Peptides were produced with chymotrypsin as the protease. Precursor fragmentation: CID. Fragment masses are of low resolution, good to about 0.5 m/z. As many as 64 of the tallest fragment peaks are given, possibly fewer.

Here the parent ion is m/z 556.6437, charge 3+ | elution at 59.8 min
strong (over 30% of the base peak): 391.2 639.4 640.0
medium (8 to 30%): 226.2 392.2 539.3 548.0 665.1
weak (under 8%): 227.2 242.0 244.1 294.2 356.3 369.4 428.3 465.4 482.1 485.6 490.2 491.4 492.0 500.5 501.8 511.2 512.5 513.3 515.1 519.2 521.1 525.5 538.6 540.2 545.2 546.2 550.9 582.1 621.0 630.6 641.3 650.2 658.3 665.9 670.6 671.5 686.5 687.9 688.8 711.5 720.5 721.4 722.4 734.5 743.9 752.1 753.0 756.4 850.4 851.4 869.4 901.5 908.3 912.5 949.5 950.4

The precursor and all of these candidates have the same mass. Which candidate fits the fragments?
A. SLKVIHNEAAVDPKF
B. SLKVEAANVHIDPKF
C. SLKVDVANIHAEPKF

Option B, SLKVEAANVHIDPKF. b and y ion matches: 10 for A, 15 for B and 11 for C.

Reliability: 0.99
Ion assignments: 391.2: y3, 392.2: y3 isotope, 525.5: b10++, 539.3: b5-H2O, 550.9: precursor-H2O+++, 582.1: b11++, 621.0: y11++, 639.4: b12++, 670.6: y12++, 734.5: y13++, 752.1: b14++